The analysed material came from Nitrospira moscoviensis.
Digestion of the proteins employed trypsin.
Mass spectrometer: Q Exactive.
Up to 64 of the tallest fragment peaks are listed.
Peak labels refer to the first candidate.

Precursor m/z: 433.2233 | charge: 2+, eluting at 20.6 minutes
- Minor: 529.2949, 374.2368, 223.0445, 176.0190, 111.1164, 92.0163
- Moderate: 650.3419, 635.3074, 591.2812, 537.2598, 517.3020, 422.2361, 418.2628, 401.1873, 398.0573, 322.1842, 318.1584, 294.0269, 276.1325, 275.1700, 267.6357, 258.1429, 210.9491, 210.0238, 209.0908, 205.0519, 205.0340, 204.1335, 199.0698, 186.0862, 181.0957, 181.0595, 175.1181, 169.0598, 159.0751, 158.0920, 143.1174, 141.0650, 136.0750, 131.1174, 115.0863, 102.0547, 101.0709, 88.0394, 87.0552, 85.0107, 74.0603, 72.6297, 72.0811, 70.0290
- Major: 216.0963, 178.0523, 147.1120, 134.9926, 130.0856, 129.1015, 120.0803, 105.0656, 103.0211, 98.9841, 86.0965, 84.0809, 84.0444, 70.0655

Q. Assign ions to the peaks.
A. {"y1 +K": 147.1120, "y2 +Q": 275.1700, "y3 +F": 422.2361, "y4 +D": 537.2598, "y5 +I": 650.3419, "b2 +SQ": 216.0963, "b5 +IDF": 591.2812, "y1-H2O": 129.1015, "y1-NH3": 130.0856, "y2-NH3": 258.1429, "b2-NH3": 199.0698, "imm. Q-NH3": 84.0444, "imm. K-NH3": 84.0809, "imm. L/I": 86.0965, "imm. D": 88.0394, "imm. Q": 101.0709, "imm. F": 120.0803}

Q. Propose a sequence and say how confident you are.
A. SQIDFQK
Confidence: near certain
Could also be: none

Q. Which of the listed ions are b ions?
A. b2 and b5.

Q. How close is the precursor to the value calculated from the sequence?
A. The m/z calculates to 433.2243, so the error is -2.4 ppm.